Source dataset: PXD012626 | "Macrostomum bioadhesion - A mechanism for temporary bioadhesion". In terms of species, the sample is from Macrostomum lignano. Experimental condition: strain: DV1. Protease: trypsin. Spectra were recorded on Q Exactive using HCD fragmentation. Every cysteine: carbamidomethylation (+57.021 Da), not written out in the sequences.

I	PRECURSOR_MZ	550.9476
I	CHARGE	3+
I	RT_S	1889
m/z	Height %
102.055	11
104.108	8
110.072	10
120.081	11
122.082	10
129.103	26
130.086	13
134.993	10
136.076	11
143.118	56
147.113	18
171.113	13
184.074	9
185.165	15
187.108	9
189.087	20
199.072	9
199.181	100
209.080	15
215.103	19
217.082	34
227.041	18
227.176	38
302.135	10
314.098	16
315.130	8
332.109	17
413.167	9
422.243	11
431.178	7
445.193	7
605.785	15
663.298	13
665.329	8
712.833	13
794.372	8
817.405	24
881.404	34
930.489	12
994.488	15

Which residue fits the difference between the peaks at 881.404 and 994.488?
Delta = 113.084; match: leucine or isoleucine (L/I) (residue mass 113.084).

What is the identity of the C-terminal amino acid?
Lysine, symbol K.

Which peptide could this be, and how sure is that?
LLVDSELSEQDM(+15.99)KK, confident, 99%

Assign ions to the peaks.
E immonium (102.055); y(1)-H2O+ (129.103); y(1)-NH3+ (130.086); y(1)+ (147.113); internal VD-CO (187.108); internal SE-CO (189.087); internal SE-H2O (199.072); a(2)+ (199.181); internal VD (215.103); internal SE (217.082); b(2)+ (227.176); internal VDS (302.135); internal DSE-H2O (314.098); internal DSE (332.109); y(3)+ (422.243); internal VDSE (431.178); internal DSEL (445.193); y(10)++ (605.785); y(11)++ (663.298); y(5)+ (665.329); y(12)++ (712.833); y(6)+ (794.372); y(7)-CH4SO+ (817.405); y(7)+ (881.404); y(8)-CH4SO+ (930.489); y(8)+ (994.488)

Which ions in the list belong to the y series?
y1, y3, y5, y6, y7, y8, y10, y11 and y12.

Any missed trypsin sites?
Number missed: 1, directly after K13.